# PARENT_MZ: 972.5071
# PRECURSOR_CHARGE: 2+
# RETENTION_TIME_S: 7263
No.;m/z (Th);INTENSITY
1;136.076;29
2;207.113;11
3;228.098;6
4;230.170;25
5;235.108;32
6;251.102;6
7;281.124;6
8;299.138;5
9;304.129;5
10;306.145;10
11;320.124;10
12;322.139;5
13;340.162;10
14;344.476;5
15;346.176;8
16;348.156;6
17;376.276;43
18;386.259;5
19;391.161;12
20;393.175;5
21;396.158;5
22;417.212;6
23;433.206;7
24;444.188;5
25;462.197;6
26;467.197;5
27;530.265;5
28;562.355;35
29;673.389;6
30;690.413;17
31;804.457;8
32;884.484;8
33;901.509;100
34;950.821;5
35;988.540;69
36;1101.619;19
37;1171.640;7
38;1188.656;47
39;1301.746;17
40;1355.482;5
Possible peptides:
1) YAASSYLSLSPNQWK(+229.16) (0.99)
Molecular formula: C87[13C]4H135N20[15N]O26
Monoisotopic mass: 1942.9992 Da
Precursor mass error: +0.2 ppm
Matched intensity: 81%
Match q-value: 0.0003
Residues the ladder does not order: Y1-A2, S5-Y6
Peak identities: 901.509 is y5; 988.540 is y6; 1188.656 is y8; 376.276 is y1; 562.355 is y2; 235.108 is b2; 136.076 is imm. Y; 230.170 is intact tag; 1101.619 is y7; 690.413 is y3; 1301.746 is y9; 207.113 is a2; 340.162 is int PNQ; 306.145 is b3; 884.484 is y5-NH3; 804.457 is y4; 1171.640 is y8-NH3; 251.102 is int SY; 673.389 is y3-NH3; 462.197 is b5-H2O; 393.175 is b4

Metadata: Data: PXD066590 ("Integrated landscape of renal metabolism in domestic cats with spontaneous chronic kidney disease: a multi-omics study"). Sample: Felis catus. Conditions of this sample: material: kidney medulla. Protease: trypsin. Tandem mass spectra were obtained on Orbitrap Fusion Lumos.